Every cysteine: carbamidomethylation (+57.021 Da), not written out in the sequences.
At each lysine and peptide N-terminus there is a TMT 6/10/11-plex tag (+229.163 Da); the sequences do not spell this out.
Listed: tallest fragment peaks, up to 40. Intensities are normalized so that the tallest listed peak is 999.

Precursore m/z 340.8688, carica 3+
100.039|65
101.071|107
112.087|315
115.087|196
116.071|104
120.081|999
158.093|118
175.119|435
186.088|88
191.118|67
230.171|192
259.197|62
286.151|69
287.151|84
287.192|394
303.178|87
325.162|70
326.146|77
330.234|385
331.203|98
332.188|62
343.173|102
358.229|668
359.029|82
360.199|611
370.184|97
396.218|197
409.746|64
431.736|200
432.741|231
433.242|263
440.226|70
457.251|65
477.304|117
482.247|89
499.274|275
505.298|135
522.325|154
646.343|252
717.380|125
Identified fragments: y1 +R (175.12), y2 +Q (303.18), y3 +G (360.20), y5^2 +FR (332.19), b1 +G (287.19), b2 +A (358.23), b3 +F (505.30), b4^2 +R (331.20), y1-NH3 (158.09), y2-NH3 (286.15), y3-NH3 (343.17), y4-NH3 (499.27), y5-NH3 (646.34), y6-NH3 (717.38), a1 (259.20), a2 (330.23), a3 (477.30), internal GQ (186.09), immonium Q (101.07), immonium R-NH3 (112.09), immonium F (120.08), tag ion (230.17)
Best candidate: GAFRGQR (prob. 0.99)
Molecular formula: C41[13C]4H74N15[15N]O11; Calculated monoisotopic mass: 1019.5828 Da; Error: +1.8 ppm; Matched intensity: 72%; Protein match: Nucleolar RNA helicase 2 (Ddx21, Q9JIK5); Species: Mus musculus; Neutral mass: 1019.585 Da; Residues whose order the peaks leave open: none

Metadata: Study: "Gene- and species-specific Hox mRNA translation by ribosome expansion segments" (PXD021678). The sample under study is from Mus musculus. Recorded for this sample: strain: C3H/10T1/2; material: cell lysate; extract: 4xS1m aptamer RNA pulldown, RNase A eluate. enzyme=trypsin. Spectra were recorded on LTQ Orbitrap Elite using HCD fragmentation.